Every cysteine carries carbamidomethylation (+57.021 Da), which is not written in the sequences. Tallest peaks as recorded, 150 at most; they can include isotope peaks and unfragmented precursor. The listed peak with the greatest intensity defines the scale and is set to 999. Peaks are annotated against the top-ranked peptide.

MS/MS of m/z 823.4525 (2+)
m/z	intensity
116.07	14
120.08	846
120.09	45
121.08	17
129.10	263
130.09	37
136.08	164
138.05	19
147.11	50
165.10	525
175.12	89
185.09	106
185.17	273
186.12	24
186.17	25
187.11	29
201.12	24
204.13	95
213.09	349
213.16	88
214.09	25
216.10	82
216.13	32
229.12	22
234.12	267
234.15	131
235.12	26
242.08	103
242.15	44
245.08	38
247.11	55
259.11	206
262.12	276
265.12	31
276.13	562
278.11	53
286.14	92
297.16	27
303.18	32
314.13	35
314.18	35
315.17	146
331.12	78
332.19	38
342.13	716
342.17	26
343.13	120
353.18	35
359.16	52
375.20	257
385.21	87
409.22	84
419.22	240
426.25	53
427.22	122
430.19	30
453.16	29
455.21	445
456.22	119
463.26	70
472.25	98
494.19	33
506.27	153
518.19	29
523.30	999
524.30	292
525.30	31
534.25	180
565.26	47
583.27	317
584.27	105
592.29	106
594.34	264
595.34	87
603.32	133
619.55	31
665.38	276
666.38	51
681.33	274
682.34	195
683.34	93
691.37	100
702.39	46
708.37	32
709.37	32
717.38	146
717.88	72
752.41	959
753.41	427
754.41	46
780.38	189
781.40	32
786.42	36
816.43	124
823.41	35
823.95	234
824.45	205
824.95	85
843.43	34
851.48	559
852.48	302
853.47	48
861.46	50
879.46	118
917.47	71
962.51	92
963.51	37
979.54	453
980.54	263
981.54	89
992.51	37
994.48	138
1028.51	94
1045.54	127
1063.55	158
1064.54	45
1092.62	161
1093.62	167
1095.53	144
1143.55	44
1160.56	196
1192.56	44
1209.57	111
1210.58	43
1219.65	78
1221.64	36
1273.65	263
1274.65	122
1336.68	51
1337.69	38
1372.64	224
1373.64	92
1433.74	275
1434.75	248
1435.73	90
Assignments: 175.12 -> y1, 185.17 -> a2, 186.17 -> a2 M+1, 213.16 -> b2, 342.13 -> int PDE, 343.13 -> int PDE M+1, 409.22 -> y4-NH3, 426.25 -> y4, 455.21 -> int LPDE, 456.22 -> int LPDE M+1, 506.27 -> y5-NH3, 523.30 -> y5, 524.30 -> y5 M+1, 583.27 -> int PDELQ, 584.27 -> int PDELQ M+1, 594.34 -> y6, 595.34 -> y6 M+1, 665.38 -> y7, 666.38 -> y7 M+1, 682.34 -> int PDELQV, 683.34 -> int PDELQV M+1, 708.37 -> y14-H2O++, 717.38 -> y14++, 717.88 -> y14++ M+1, 752.41 -> y8, 753.41 -> y8 M+1, 754.41 -> y8 M+2, 851.48 -> y9, 852.48 -> y9 M+1, 962.51 -> y10-NH3, 979.54 -> y10, 980.54 -> y10 M+1, 981.54 -> y10 M+2, 1092.62 -> y11, 1093.62 -> y11 M+1, 1336.68 -> y13, 1433.74 -> y14, 1434.75 -> y14 M+1
ID: VLPDELQVSAAPPGPR
Chance of being right: 99%
Elemental formula: C73H120N20O23 | Monoisotopic mass: 1644.8835 Da | Share of listed intensity explained: 47% | Bonds covered: 11 of 15 | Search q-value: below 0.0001 | Source protein: Immunoglobulin superfamily member 8 (Igsf8, Q8R366) | Residues: 146-161 | Organism: Mus musculus | Observed mass: 1644.890 Da | Order taken from the database: V1-L2, D4-E5, P13-P15
Likely co-fragmented peptide: KADIGVAMGIVGSDVSK/2 at m/z 823.95, with 147.11 -> y1, 234.15 -> y2, 315.17 -> b3, 592.29 -> y6, 691.37 -> y7, 786.42 -> b8, 861.46 -> y9, 992.51 -> y10, 1063.55 -> y11

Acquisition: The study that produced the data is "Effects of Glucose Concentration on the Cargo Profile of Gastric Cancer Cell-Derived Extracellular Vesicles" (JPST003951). Source organism: Mus musculus. The proteins were cleaved with trypsin. The instrument used was Q Exactive.